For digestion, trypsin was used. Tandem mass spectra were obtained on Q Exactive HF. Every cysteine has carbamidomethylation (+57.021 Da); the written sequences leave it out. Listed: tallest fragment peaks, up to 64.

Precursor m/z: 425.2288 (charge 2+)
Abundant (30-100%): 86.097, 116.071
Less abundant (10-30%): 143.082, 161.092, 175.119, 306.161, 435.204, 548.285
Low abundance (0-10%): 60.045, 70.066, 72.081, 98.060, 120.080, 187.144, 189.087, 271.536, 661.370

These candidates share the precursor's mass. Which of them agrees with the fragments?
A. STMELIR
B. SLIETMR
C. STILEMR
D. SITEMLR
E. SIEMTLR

The answer is STILEMR, option C.

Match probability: 99%
Assignments: immonium L/I (86.097); y2 (306.161); y1 (175.119); y4 (548.285); a2 (161.092); y3 (435.204); y5 (661.370); b2 (189.087); a1 (60.045)